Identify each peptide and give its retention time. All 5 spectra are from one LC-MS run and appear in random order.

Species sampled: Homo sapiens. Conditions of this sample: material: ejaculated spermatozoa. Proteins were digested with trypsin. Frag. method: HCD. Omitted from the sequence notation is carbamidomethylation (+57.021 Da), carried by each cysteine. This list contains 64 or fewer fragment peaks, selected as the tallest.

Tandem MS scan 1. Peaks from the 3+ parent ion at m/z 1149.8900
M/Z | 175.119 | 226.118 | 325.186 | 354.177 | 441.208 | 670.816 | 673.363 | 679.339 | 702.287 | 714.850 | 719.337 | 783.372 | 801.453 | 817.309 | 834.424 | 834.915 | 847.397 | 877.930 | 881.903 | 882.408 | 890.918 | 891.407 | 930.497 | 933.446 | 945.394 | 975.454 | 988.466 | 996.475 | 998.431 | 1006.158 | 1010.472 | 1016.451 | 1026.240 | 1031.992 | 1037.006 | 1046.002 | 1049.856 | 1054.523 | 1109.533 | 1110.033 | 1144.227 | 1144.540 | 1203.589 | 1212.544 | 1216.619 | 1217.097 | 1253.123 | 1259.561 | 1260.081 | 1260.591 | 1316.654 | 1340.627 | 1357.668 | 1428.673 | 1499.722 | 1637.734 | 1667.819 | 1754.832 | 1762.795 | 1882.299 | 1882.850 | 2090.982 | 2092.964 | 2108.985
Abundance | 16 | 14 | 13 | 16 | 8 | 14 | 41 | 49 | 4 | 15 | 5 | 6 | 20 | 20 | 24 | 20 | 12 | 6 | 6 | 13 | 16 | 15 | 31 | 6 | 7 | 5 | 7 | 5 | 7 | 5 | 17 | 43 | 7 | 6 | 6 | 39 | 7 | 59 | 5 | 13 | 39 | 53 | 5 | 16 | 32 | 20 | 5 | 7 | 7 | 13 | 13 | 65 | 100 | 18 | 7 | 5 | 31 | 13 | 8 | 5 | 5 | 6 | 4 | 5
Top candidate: [+42.0106]-MEEGGRDKAPVQPQQSPAAAPGGTDEKPSGKER
Est. probability: 99%
Next best: none
Peak identities:
- y1, 175.12
- int QP, 226.12
- int PVQ, 325.19
- int QPQ, 354.18
- int PQQS, 441.21
- b12++, 670.82
- y6, 673.36
- y13++, 679.34
- b6, 702.29
- y14++, 714.85
- b13++, 719.34
- b14++, 783.37
- y7, 801.45
- b7, 817.31
- y17++, 834.42
- b15++, 847.40
- y18++, 877.93
- b16-H2O++, 881.90
- b16-NH3++, 882.41
- b16++, 890.92
- y8, 930.50
- y19-NH3++, 933.45
- b8, 945.39
- b9-H2O, 998.43
- b19++, 1010.47
- b9, 1016.45
- b20-H2O++, 1037.01
- b20++, 1046.00
- y21++, 1054.52
- y22-H2O++, 1109.53
- y22-NH3++, 1110.03
- p-NH3+++, 1144.23
- y11, 1203.59
- b11, 1212.54
- y24++, 1216.62
- b25++, 1259.56
- b12, 1340.63
- y13, 1357.67
- y15, 1499.72
- y17, 1667.82
- y18, 1754.83
- b16-H2O, 1762.80
- b20, 2090.98
Elution time: 14.2 minutes

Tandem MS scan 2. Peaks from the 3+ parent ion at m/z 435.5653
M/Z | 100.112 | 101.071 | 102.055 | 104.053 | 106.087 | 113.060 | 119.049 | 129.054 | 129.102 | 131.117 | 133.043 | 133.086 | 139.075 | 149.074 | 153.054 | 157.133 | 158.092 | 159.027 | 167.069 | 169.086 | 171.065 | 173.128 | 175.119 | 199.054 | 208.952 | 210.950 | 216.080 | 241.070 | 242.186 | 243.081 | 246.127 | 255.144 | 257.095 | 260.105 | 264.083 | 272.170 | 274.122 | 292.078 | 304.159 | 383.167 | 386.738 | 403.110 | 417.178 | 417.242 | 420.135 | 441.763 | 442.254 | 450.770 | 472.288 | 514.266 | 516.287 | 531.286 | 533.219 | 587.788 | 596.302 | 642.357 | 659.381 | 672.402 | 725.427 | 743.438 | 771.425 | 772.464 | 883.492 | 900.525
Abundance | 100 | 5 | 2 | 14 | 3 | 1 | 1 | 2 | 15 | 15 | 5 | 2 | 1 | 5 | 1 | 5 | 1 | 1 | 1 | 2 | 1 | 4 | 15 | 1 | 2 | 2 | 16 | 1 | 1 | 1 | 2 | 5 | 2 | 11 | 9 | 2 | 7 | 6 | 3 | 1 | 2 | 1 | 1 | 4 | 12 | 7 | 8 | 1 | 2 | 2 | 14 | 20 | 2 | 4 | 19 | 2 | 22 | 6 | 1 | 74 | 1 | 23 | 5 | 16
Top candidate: LCMQIKNLER
Est. probability: 99%
Next best: none
Peak identities:
- Imm-Q, 101.07
- Imm-E, 102.06
- Imm-M, 104.05
- Imm-C(cam), 133.04
- y1-NH3, 158.09
- y1, 175.12
- a2, 246.13
- b2, 274.12
- y2, 304.16
- y6++, 386.74
- y3, 417.24
- int CMQ, 420.14
- y7-H2O++, 441.76
- y7-NH3++, 442.25
- y7++, 450.77
- y4-NH3, 514.27
- y8++, 516.29
- y4, 531.29
- b4, 533.22
- y9-NH3++, 587.79
- y9++, 596.30
- y5-NH3, 642.36
- y5, 659.38
- y6, 772.46
- y7-NH3, 883.49
- y7, 900.53
Elution time: 22.4 minutes

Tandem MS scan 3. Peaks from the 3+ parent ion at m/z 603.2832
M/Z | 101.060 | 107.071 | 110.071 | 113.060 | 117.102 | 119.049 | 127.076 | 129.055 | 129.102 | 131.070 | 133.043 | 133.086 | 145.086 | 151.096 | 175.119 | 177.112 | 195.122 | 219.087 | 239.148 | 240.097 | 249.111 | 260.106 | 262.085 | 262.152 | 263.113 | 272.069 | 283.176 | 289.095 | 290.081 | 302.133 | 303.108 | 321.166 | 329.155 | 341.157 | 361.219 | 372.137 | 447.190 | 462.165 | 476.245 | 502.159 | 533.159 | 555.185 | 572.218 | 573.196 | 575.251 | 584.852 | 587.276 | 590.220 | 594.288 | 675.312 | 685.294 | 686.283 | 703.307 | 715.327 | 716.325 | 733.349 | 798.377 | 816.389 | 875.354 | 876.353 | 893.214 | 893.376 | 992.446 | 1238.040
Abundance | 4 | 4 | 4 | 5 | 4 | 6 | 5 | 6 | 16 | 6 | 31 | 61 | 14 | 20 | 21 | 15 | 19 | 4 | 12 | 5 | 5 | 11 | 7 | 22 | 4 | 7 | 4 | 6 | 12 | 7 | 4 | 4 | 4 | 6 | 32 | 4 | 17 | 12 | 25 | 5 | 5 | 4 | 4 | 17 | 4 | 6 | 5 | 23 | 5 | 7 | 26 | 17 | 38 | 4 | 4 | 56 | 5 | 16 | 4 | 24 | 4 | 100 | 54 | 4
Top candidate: QCTEALIVCEQDVSR
Est. probability: 99%
Next best: none
Peak identities:
- Imm-C(cam), 133.04
- y1, 175.12
- int VC, 260.11
- int CT, 262.09
- y2, 262.15
- b2-NH3, 272.07
- b2, 289.10
- int CE, 290.08
- int TEA, 302.13
- y3, 361.22
- b3-H2O, 372.14
- y7++, 447.19
- int CTEA, 462.17
- y4, 476.25
- b4-NH3, 502.16
- b5-H2O, 572.22
- b5-NH3, 573.20
- y5-NH3, 587.28
- b5, 590.22
- a6, 675.31
- b6-H2O, 685.29
- b6-NH3, 686.28
- b6, 703.31
- y6-H2O, 715.33
- y6-NH3, 716.33
- y6, 733.35
- b7-H2O, 798.38
- b7, 816.39
- y7-NH3, 876.35
- y7, 893.38
- y8, 992.45
Elution time: 25.3 minutes

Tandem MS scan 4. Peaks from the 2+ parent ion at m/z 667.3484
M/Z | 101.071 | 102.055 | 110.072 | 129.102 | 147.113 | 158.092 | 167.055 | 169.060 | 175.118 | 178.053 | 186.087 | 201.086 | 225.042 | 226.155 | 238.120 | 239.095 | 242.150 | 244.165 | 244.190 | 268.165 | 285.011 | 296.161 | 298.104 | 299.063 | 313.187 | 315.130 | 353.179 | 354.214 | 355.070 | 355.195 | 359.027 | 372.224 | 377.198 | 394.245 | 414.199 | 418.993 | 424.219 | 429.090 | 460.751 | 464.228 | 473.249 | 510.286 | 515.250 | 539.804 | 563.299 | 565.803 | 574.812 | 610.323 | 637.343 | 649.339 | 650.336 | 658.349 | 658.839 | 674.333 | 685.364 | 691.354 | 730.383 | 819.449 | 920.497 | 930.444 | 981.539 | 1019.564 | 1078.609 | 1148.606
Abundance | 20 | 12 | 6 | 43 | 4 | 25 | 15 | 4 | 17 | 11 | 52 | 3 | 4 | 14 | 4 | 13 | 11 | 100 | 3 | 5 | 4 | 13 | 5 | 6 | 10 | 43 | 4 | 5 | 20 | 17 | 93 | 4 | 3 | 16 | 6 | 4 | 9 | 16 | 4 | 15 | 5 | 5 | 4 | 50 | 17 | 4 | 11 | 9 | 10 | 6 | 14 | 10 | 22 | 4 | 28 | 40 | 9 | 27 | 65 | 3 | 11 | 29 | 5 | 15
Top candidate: NAEVTKQVSMAR
Est. probability: 99%
Next best: none
Peak identities:
- Imm-Q, 101.07
- Imm-E, 102.06
- a2, 158.09
- b2-NH3, 169.06
- y1, 175.12
- b2, 186.09
- int AE, 201.09
- b3-NH3, 298.10
- b3, 315.13
- y3, 377.20
- b4, 414.20
- y8++, 460.75
- y4, 464.23
- y9++, 510.29
- b5, 515.25
- y5, 563.30
- y10-H2O++, 565.80
- y10++, 574.81
- y11++, 610.32
- p-H2O++, 658.35
- p-NH3++, 658.84
- y6-NH3, 674.33
- y6, 691.35
- y7, 819.45
- y8, 920.50
- y9, 1019.56
- y10, 1148.61
Elution time: 11.1 minutes

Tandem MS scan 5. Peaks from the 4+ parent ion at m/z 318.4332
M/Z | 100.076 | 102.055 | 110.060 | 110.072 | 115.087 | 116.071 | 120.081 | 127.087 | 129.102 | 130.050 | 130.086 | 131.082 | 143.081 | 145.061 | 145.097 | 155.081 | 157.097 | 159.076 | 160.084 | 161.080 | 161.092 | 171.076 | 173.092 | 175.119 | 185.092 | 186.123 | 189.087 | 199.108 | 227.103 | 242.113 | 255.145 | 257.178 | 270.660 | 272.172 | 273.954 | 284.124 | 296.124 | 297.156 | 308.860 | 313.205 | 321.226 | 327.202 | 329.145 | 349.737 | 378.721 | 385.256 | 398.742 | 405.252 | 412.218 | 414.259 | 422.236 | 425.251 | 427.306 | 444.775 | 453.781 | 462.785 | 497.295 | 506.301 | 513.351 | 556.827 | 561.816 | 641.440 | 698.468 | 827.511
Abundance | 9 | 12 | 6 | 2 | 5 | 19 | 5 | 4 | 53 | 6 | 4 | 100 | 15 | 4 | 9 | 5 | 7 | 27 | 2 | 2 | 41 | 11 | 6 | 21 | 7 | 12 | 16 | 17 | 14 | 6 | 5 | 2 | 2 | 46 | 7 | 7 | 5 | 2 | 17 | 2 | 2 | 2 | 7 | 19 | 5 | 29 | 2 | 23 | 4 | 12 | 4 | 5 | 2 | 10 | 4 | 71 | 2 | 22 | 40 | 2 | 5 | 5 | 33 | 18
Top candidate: SATSPEGKKLPR
Est. probability: 99%
Next best: none
Peak identities:
- Imm-E, 102.06
- a2, 131.08
- int AT-CO, 145.10
- int AT-H2O, 155.08
- int SP-CO, 157.10
- b2, 159.08
- int TS-CO, 161.09
- int TS-H2O, 171.08
- int AT, 173.09
- y1, 175.12
- int SP, 185.09
- int GK, 186.12
- int TS, 189.09
- int PE-CO, 199.11
- int PE, 227.10
- b3-H2O, 242.11
- y2-NH3, 255.15
- y4++, 257.18
- y2, 272.17
- int PEG, 284.12
- y8+++, 308.86
- y5++, 321.23
- b4-H2O, 329.15
- y6++, 349.74
- y3, 385.26
- y7-H2O++, 405.25
- int PEGK, 412.22
- y7++, 414.26
- int GKKL, 427.31
- y8-H2O++, 453.78
- y8++, 462.79
- y9-H2O++, 497.30
- y9++, 506.30
- y4, 513.35
- y10++, 556.83
- y5, 641.44
- y6, 698.47
- y7, 827.51
Elution time: 6.6 minutes